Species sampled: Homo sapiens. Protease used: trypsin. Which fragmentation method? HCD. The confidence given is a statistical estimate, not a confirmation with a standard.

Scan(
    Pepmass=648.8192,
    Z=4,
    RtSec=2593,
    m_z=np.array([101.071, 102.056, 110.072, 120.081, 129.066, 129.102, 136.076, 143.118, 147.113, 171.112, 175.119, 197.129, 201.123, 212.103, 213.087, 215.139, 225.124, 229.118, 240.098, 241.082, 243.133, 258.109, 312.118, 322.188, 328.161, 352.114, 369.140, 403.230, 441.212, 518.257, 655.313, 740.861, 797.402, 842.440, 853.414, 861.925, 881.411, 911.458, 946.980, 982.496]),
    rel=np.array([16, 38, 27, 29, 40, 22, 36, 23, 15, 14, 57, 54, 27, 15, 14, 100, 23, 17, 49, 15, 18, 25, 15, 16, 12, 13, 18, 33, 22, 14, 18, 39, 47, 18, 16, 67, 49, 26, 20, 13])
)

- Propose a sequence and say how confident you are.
  EIEQEAAVELSQLRDPQ(deam)HDLDR, 99%

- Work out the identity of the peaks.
  175.119 is y(1) +R | 403.230 is y(3) +LD | 518.257 is y(4) +D | 655.313 is y(5) +H | 328.161 is y(5) 2+ | 881.411 is y(7) +PQ(deam) | 441.212 is y(7) 2+ | 740.861 is y(12) 2+ | 797.402 is y(13) 2+ +L | 861.925 is y(14) 2+ +E | 911.458 is y(15) 2+ +V | 946.980 is y(16) 2+ +A | 982.496 is y(17) 2+ +A | 243.133 is b(2) +EI | 853.414 is y(14)-NH3 2+ | 225.124 is b(2)-H2O | 102.056 is a(1) | 215.139 is a(2) | 143.118 is int(AV-CO) | 171.112 is int(AV) | 201.123 is int(LS) | 213.087 is int(DP) | 229.118 is int(VE) | 240.098 is int(EQ-H2O) | 258.109 is int(EQ) | 101.071 is immonium Q | 110.072 is immonium H

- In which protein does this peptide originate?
  Cytochrome b-c1 complex subunit Rieske, mitochondrial (UQCRFS1, P47985), residues 183 to 204.

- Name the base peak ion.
  m/z 215.139 is identified as a(2), representing the first 2 residues (EI), charge 1+, minus CO.

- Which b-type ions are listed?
  b2.

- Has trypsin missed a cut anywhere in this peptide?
  Uncut after R14; total 1.